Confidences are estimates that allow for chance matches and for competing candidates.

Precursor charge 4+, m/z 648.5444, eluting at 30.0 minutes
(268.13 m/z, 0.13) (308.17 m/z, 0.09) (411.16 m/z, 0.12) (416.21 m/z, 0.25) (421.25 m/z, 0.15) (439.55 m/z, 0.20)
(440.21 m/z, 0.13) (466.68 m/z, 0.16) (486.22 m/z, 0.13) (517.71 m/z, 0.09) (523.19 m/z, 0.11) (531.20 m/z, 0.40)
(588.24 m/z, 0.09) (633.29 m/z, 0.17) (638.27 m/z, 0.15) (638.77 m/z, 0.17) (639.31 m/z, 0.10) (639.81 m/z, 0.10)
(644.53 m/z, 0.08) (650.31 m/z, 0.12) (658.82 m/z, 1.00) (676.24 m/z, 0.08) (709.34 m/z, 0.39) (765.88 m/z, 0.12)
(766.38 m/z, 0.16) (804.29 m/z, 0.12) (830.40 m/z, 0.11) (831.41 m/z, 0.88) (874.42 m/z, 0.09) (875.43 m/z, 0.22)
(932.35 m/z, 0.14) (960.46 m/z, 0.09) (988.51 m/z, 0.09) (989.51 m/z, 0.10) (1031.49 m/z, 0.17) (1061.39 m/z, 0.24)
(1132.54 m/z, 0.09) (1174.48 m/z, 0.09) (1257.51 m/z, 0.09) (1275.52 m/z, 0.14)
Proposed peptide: M[Oxidation]EFHDQQELTPSTAEPSDQKEK
Match probability: 0.90
Competing matches: none
Explained intensity: 74% | Protein: Microtubule-associated protein 2 (MAP2, P11137) | Protein positions: 159-180 | Organism: Homo sapiens | Observed mass: 2590.148 Da | Order not fixed by the main ion series: M1-D5, P11-S12, P16-K22
Peak identities:
y_7	831.41
y_7^2	416.21
y_8	960.46
y_9	1031.49
y_10	1132.54
y_12^2	658.82
y_12^3	439.55
y_13^2	709.34
y_14^2	765.88
y_15^2	830.40
y_17^3	639.31
b_5	676.24
b_6	804.29
b_7	932.35
b_7^2	466.68
b_8	1061.39
b_8^2	531.20
b_9	1174.48
b_10	1275.52
b_10^2	638.27
b_10-H2O	1257.51
int. PSTAE	486.22
b_10^2 iso1	638.77
y_14^2 iso1	766.38

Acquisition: Sampled organism(s): Homo sapiens. The peptides result from digestion with trypsin. Fragmentation was carried out by HCD, with Orbitrap Fusion Lumos as the instrument.